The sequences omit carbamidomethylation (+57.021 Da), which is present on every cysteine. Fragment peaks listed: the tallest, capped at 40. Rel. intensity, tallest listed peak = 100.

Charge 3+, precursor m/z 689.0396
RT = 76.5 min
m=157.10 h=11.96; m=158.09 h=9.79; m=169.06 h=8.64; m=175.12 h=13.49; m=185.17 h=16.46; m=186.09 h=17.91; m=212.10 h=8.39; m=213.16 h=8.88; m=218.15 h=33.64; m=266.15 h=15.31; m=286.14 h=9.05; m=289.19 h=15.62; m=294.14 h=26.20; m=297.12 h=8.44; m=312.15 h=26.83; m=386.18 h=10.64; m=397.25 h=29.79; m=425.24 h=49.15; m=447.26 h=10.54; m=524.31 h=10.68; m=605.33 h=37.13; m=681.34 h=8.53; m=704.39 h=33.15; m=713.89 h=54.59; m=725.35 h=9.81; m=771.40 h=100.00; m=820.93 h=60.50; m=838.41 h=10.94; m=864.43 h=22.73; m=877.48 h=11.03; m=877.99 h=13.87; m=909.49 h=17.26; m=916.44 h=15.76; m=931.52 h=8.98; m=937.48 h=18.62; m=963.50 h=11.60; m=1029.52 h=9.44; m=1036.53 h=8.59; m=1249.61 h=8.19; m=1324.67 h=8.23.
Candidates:
#1 [Gln->pyro-Glu]-QTVLVDNRPGAGGIVGTGTAAK: 99%
Calculated monoisotopic mass: 2064.0964 Da
Precursor mass error: +0.3 ppm
Bonds covered: 11 of 21
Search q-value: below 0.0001
Organism: Cupriavidus metallidurans
Measured neutral mass: 2064.097 Da
Order not shown by the fragments: Q1-V3, N7-R8, P9-A11, G12-I14, G16-T17, G18-T19, A21-K22
What each peak is:
- 218.15: y(2)
- 289.19: y(3)
- 447.26: y(5)
- 605.33: y(7)
- 704.39: y(8)
- 931.52: y(11)
- 713.89: y(16)^2+
- 771.40: y(17)^2+
- 820.93: y(18)^2+
- 877.48: y(19)^2+
- 312.15: b(3)
- 425.24: b(4)
- 524.31: b(5)
- 909.49: b(8)
- 294.14: b(3)-H2O
- 397.25: a(4)
- 157.10: int(VG)
- 185.17: int(VL-CO)
- 186.09: int(GAG)
- 213.16: int(VL)
- 386.18: int(DNR)

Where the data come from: The sample was sourced from Cupriavidus metallidurans CH34. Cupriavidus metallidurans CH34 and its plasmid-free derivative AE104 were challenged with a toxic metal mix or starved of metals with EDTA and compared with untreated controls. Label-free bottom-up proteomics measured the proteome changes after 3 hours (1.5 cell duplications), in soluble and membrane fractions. The sample: medium: Tris-buffered mineral salt medium with sodium gluconate. Cleavage enzyme: trypsin. These are HCD spectra acquired on Orbitrap Exploris 480.